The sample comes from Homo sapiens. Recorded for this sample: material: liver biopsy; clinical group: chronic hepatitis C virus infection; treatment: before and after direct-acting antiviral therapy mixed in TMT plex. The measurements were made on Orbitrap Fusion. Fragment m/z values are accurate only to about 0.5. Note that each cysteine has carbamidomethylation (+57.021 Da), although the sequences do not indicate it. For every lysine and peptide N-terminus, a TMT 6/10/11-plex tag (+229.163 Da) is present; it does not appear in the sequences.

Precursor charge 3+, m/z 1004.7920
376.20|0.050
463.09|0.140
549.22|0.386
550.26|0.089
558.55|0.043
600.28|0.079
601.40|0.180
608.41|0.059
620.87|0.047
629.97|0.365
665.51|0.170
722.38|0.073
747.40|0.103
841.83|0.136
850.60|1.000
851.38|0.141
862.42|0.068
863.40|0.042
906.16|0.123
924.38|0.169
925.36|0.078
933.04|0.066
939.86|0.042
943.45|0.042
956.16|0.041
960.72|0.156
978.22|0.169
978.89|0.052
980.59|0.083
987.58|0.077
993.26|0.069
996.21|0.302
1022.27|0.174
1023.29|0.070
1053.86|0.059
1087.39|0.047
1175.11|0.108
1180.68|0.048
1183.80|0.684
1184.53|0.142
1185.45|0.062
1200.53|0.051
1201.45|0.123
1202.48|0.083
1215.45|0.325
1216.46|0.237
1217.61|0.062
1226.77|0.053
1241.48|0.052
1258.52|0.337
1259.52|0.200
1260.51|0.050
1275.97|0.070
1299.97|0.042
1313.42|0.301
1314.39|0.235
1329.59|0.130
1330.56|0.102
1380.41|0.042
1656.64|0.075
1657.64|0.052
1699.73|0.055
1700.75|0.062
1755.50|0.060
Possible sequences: {"SYS(+79.97)PYDYQPCLAGPNQDFHSK": 0.90, "S(+79.97)YSPYDYQPCLAGPNQDFHSK": 0.10}
Molecular formula: C126[13C]8H193N30[15N]2O43PS
Monoisotopic mass: 3011.3567 Da
Protein: Tensin-1 (TNS1, Q9HBL0)
Position in protein: 917-937
Observed mass: 3011.354 Da
Residues the ladder does not order: S1-S3, P4-Y5, Y7-Q8, P9-L11, P14-Q16
Explained peaks, assuming the first:
  376.20 y1
  600.28 y3
  747.40 y4
  862.42 y5
  1201.45 y8
  601.40 y8++
  1258.52 y9
  629.97 y9++
  1329.59 y10
  665.51 y10++
  1699.73 y13
  850.60 y13++
  996.21 y15++
  1053.86 y16++
  1183.80 y18++
  1022.27 b6
  1313.42 b8
  1275.97 b19++
  1184.53 y8-NH3
  1241.48 y9-NH3
  1299.97 y20-H3PO4++
  549.22 b3-H3PO4
  924.38 b6-H3PO4
  1215.45 b8-H3PO4
  1656.64 b12-H3PO4
  1226.77 b19-H3PO4++
  463.09 y2 or b2-NH3
  841.83 y13-NH3++ or y13-H2O++
  906.16 b13++ or b14-H3PO4++
  550.26 b3-H3PO4 isotope
  863.40 y5 isotope
  925.36 b6-H3PO4 isotope
  1023.29 b6 isotope
  1202.48 y8 isotope
  1216.46 b8-H3PO4 isotope
  1259.52 y9 isotope
  1314.39 b8 isotope
  1330.56 y10 isotope
  1657.64 b12-H3PO4 isotope
  1700.75 y13 isotope